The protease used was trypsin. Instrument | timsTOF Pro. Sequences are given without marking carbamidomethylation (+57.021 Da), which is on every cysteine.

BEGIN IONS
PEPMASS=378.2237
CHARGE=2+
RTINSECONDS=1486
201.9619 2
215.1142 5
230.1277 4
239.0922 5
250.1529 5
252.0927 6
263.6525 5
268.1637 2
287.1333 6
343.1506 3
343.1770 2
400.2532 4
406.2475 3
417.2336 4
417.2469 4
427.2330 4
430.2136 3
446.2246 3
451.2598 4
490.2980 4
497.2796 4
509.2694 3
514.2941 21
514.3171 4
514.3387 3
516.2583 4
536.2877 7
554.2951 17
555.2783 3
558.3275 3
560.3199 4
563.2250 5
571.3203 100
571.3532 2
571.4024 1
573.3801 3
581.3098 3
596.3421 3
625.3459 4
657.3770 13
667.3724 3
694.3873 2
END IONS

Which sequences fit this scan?
1. ALGPLER | very likely, 90%

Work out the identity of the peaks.
417.25 = y3; 514.29 = y4; 571.32 = y5; 287.13 = y2-NH3; 497.28 = y4-NH3; 554.30 = y5-NH3; 667.37 = y6-NH3; 268.16 = int LGP

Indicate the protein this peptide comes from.
MarR-family HTH transcriptional regulator / N-acyltransferase (CCNA_03989, A0A0H3J4B5), residues 76 to 82.